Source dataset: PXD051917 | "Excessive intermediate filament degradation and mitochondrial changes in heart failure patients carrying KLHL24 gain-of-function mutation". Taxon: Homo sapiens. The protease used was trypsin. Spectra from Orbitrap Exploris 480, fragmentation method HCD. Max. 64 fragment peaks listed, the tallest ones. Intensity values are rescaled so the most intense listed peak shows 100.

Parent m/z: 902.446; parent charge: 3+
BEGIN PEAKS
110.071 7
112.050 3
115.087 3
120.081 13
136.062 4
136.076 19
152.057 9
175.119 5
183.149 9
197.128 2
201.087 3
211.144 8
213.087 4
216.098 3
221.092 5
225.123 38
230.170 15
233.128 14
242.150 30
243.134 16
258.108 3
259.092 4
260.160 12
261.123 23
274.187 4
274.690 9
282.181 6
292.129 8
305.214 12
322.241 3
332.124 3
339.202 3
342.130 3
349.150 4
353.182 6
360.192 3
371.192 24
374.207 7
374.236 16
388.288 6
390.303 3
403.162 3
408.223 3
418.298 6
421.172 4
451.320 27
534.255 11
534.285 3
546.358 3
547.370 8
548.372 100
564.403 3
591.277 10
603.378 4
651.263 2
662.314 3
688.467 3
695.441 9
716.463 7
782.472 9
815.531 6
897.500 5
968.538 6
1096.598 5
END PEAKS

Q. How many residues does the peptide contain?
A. Residues: 23.

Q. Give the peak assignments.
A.
- 451.32: y1
- 548.37: y2
- 274.69: y2²⁺
- 695.44: y3
- 782.47: y4
- 897.50: y5
- 968.54: y6
- 1096.60: y8
- 243.13: b2
- 371.19: b3
- 534.26: b4
- 591.28: b5
- 662.31: b6
- 225.12: b2-H2O
- 353.18: b3-H2O
- 183.15: internal PL-CO
- 201.09: internal AE
- 211.14: internal PL
- 216.10: internal AGS
- 221.09: internal YG
- 242.15: internal LQ
- 258.11: internal GAE
- 259.09: internal EE
- 282.18: internal PLA
- 292.13: internal QY
- 339.20: internal PLAG
- 349.15: internal QYG
- 421.17: internal YGAE
- 120.08: F immonium
- 136.08: Y immonium
- 305.21: whole tag

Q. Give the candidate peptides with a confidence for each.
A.
* [Acetyl]-SLQYGAEETPLAGSYGAADSFPK[TMTpro] | 99%

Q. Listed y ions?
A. y1, y2, y3, y4, y5, y6 and y8.